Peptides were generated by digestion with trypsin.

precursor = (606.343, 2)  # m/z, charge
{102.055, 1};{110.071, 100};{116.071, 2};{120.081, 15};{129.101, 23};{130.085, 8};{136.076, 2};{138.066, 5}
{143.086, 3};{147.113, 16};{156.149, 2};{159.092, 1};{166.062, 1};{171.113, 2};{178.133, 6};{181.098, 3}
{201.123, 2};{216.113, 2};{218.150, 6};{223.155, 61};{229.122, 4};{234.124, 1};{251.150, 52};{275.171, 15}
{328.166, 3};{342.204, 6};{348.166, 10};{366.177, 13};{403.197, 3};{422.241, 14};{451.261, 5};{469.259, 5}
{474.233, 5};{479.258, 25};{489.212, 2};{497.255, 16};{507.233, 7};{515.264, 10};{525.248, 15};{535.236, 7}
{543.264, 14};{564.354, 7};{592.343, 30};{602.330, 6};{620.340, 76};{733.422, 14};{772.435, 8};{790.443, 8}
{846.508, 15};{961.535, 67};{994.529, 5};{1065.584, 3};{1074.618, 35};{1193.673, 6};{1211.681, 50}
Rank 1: HLDLLPTFGAK - 0.99
Molecular formula: C57H90N14O15; Explained intensity: 85%; Bond coverage: 9 of 10; Measured neutral mass: 1210.671 Da; Order taken from the database: P6-T7
Assigned peaks: y1+ 147.113, y2+ 218.150, y3+ 275.171, y4+ 422.241, y6+ 620.340, y7+ 733.422, y8+ 846.508, y9+ 961.535, y10+ 1074.618, b2+ 251.150, b3+ 366.177, b4+ 479.258, b5+ 592.343, b7+ 790.443, b8++ 469.259, b9+ 994.529, y1-H2O+ 129.101, y1-NH3+ 130.085, y2-NH3+ 201.123, y6-H2O+ 602.330, b3-H2O+ 348.166, b7-H2O+ 772.435, a2+ 223.155, a5+ 564.354, prec+ 1211.681, int LDL 342.204, int PTFG 403.197, int PTFGA 474.233, immonium H 110.071, immonium F 120.081